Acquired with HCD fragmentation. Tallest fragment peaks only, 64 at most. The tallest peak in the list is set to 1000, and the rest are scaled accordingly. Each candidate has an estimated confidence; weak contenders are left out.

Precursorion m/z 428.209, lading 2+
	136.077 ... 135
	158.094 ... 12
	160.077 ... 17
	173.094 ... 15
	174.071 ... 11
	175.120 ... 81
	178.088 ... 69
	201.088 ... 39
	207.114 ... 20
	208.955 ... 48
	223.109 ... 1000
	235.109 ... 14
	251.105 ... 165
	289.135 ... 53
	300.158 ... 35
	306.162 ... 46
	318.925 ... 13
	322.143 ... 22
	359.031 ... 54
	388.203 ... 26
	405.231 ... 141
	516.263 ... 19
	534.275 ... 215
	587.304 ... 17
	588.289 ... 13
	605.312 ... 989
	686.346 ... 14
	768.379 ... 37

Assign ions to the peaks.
{"136.077": "Imm-Y", "158.094": "y1-NH3", "173.094": "internal AE-CO", "175.120": "y1", "201.088": "internal AE", "207.114": "internal YA-CO", "223.109": "a2", "235.109": "internal YA", "251.105": "b2", "289.135": "y2-NH3", "300.158": "internal AEV", "306.162": "y2", "322.143": "b3", "388.203": "y3-NH3", "405.231": "y3", "516.263": "y4-H2O", "534.275": "y4", "587.304": "y5-H2O", "588.289": "y5-NH3", "605.312": "y5", "768.379": "y6"}

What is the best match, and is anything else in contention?
SYAEVMR, probability 0.99

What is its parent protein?
ATPase GET3 (GET3, O43681), residues 147 to 153.

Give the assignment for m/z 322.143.
At m/z 322.143 the ion is b3, which denotes the first 3 residues (SYA), charge 1+.

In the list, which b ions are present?
b2 and b3.